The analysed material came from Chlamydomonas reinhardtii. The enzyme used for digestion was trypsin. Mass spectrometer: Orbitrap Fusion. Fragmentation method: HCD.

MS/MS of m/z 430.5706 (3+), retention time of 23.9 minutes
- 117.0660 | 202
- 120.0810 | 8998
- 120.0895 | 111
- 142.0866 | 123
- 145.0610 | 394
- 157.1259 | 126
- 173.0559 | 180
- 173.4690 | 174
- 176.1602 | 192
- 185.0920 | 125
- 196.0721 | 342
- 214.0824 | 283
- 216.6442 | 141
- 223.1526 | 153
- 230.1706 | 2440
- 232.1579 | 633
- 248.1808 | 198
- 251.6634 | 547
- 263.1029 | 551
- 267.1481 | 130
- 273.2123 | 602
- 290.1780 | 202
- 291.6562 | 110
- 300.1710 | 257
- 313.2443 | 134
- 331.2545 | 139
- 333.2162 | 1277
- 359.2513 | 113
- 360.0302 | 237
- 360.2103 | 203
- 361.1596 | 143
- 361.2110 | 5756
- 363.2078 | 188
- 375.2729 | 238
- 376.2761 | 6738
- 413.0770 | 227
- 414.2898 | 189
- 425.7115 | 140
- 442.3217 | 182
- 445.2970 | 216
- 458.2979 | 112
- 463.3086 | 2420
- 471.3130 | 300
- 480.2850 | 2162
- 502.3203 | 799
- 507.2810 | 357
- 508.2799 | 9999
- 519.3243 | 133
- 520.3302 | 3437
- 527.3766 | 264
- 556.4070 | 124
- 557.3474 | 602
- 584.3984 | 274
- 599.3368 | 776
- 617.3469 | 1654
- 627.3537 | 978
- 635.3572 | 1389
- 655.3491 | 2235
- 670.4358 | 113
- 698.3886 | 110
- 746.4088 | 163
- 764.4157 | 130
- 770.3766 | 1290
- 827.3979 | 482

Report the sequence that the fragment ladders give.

Precursor: m/z 430.5706; charge: 3+; neutral mass: 1288.690 Da.

y series, read from the C-terminus, starting from water plus a proton (19.018):
y1 376.2761: +357.2583 = K(+229.16)
y2 463.3086: +87.0325 = S
y3 520.3302: +57.0216 = G
y4 635.3572: +115.0270 = D
Taking the last y ion from MH+ leaves 654.34 = unidentified residues

b ions, from the N-terminus, starting at a proton (1.007):
b1 361.2110: +360.2037 = M with the terminal +229.16
b2 508.2799: +147.0689 = F
b3 655.3491: +147.0692 = F
b4 770.3766: +115.0275 = D
b5 827.3979: +57.0213 = G
Last b ion to whole peptide (MH+, less water): 444.29 = a gap (could be K(+229.16) + S, in either order)

Peptide matched to the spectrum: (+229.16)-MFFDGSK(+229.16), computed mass 1288.689 Da.

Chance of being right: 99%
Labelled peaks:
- 508.2799: b2
- 120.0810: immonium F
- 376.2761: y1
- 361.2110: b1
- 520.3302: y3
- 230.1706: cleaved tag
- 463.3086: y2
- 655.3491: b3
- 480.2850: a2
- 617.3469: y4-H2O
- 635.3572: y4
- 770.3766: b4
- 333.2162: a1
- 627.3537: a3
- 502.3203: y3-H2O
- 232.1579: y2²⁺
- 263.1029: int(FD)
- 251.6634: y3-H2O²⁺
- 827.3979: b5
- 145.0610: int(GS)
- 445.2970: y2-H2O
- 117.0660: int(GS-CO)
- 173.0559: int(DG)
- 223.1526: y2-H2O²⁺
- 764.4157: y5-H2O
- 359.2513: y1-NH3